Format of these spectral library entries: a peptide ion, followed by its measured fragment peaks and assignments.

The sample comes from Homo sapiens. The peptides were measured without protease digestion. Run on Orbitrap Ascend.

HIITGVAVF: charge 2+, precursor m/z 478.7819
110.071, 2 [Imm-H]
111.044, 2
120.081, 24 [Imm-F]
132.102, 2
133.086, 10
136.076, 6
137.060, 1
143.118, 4
153.055, 1
155.070, 3
159.092, 7
165.055, 3
166.086, 20 [y1]
177.112, 2
182.081, 3
187.087, 2
193.097, 1
195.123, 3
219.135, 2
223.156, 5 [a2]
239.149, 2
243.122, 2
251.150, 7 [b2]
265.155, 8 [y2]
283.174, 2
301.155, 3
313.698, 1
318.181, 1 [y3-18]
327.202, 2 [GVAV internal]
346.225, 3 [b3-18]
346.709, 2 [b7^2+]
354.135, 1
364.234, 5 [b3]
371.229, 2 [ITGV internal]
393.744, 2
465.283, 1 [b4]
469.288, 2
486.340, 1
504.291, 1 [b5-18]
508.289, 2
512.424, 1
522.304, 13 [b5]
526.273, 3
551.331, 1
556.369, 1
579.325, 10
593.383, 2
611.364, 5
621.372, 42 [b6]
639.357, 20
643.202, 2
656.388, 2
664.415, 12 [a7]
674.399, 6 [b7-18]
678.396, 3
692.409, 100 [b7]
694.402, 3
757.289, 2
763.484, 2 [a8]
773.466, 2 [b8-18]
785.473, 11
791.476, 14 [b8]
797.452, 3
825.435, 7
ID confidence: 0.99

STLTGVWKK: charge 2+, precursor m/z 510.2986
113.071, 9
116.071, 11
120.081, 17
129.102, 35 [y1-18]
131.082, 9
136.076, 25
143.082, 19
147.113, 15 [y1]
157.109, 22
159.092, 8 [Imm-W]
161.092, 17 [a2]
166.086, 10
169.134, 8
173.129, 78
184.074, 12
187.145, 14
189.088, 11 [b2]
197.129, 11
201.124, 9
243.134, 18
244.166, 13
259.165, 23
275.210, 10 [y2]
284.161, 22 [b3-18]
298.156, 9
310.178, 9
314.196, 9
323.147, 10
371.229, 10 [LTGV internal]
401.755, 15
416.259, 12 [y7^2+]
430.268, 20
444.268, 11
445.766, 11
453.754, 9
454.278, 100
455.262, 10
461.288, 10 [y3]
466.783, 10 [y8^2+]
481.297, 29
492.215, 14
495.816, 9
500.733, 11
501.298, 13 [precursor-18^2+]
501.815, 47
502.307, 69
521.358, 10
549.351, 27
554.277, 10
612.330, 17
617.379, 57 [y5]
668.410, 21
685.397, 8
718.426, 82 [y6]
729.367, 18
796.413, 11
801.400, 10
817.424, 17
818.428, 53
831.510, 46 [y7]
850.382, 13
860.409, 26
864.535, 60
961.581, 22
ID confidence: 0.99